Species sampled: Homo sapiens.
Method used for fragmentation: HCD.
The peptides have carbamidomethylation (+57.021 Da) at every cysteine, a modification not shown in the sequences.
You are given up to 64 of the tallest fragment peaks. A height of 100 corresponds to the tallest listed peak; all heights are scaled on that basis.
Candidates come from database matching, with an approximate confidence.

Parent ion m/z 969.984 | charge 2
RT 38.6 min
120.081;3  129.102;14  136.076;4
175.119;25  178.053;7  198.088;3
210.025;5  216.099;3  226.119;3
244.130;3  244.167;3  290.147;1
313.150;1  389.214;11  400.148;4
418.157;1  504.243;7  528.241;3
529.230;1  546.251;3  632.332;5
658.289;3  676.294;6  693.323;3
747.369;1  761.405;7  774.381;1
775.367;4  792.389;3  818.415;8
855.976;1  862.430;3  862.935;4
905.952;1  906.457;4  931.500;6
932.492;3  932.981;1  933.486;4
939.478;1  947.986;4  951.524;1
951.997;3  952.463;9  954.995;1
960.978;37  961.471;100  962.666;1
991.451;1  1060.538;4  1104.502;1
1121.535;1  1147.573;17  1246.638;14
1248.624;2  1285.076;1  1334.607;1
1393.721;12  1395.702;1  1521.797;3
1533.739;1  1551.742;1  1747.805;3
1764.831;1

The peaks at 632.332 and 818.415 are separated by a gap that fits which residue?
The distance between the peaks is 186.083, which fits the residue mass of tryptophan (W), 186.079.

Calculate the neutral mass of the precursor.
Neutral mass: 1937.953 Da; formula: (m/z − 1.00728) × 2.

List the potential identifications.
QSSDKFVSELWKDVDR
Probability: 0.99

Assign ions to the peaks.
F immonium at 120.081 | y1 at 175.119 | b2-H2O at 198.088 | b2 at 216.099 | internal DK at 244.130 | y2 at 290.147 | y3 at 389.214 | b4-H2O at 400.148 | b4 at 418.157 | y4 at 504.243 | b5-H2O at 528.241 | b5-NH3 at 529.230 | b5 at 546.251 | y5 at 632.332 | b6-NH3 at 676.294 | b6 at 693.323 | y12^2 at 761.405 | b7-H2O at 774.381 | b7-NH3 at 775.367 | b7 at 792.389 | y6 at 818.415 | y14^2 at 862.430 | y14^2 isotope at 862.935 | y15^2 at 905.952 | y7 at 931.500 | precursor-H2O^2 at 960.978 | precursor-NH3^2 at 961.471 | b9-NH3 at 991.451 | y8 at 1060.538 | b10-NH3 at 1104.502 | b10 at 1121.535 | y9 at 1147.573 | y10 at 1246.638 | y11 at 1393.721 | y12 at 1521.797 | b13-NH3 at 1533.739 | b15-NH3 at 1747.805 | b15 at 1764.831